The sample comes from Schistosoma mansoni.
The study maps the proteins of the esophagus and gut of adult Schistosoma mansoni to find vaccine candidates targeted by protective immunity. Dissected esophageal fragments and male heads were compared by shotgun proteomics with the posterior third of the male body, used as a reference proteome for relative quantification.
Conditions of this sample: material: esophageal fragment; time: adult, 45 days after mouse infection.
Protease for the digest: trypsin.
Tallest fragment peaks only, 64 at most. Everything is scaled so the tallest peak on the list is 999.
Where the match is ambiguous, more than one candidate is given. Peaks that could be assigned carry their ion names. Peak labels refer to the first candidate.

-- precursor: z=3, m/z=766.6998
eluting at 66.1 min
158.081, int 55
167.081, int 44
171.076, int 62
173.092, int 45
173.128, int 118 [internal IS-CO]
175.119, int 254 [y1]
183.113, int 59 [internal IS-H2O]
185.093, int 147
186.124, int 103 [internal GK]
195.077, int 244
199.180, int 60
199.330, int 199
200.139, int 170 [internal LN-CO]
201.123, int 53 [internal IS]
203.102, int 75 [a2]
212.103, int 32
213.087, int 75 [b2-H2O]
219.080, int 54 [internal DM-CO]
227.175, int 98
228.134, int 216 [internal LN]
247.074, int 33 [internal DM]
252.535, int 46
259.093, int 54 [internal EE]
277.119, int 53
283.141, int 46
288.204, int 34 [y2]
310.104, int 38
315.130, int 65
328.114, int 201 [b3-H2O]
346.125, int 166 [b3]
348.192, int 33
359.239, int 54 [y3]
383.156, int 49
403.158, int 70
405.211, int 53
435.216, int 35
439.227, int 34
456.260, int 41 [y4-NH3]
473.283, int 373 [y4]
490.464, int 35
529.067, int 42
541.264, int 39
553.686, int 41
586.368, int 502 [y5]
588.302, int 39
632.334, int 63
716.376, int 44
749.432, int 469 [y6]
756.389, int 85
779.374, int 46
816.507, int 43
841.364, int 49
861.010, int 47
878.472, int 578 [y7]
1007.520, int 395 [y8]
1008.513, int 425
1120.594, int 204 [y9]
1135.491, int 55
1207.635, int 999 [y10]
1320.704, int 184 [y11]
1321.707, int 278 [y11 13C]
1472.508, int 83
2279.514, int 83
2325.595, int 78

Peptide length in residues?
A total of 20 residues.

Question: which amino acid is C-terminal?
R, arginine.

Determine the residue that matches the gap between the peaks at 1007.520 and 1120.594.
Spacing 113.074 -> leucine or isoleucine (L/I), residue mass 113.084.

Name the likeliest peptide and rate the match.
ETDMNSDGKISLEEYLNALR
Certainty: secure, 99%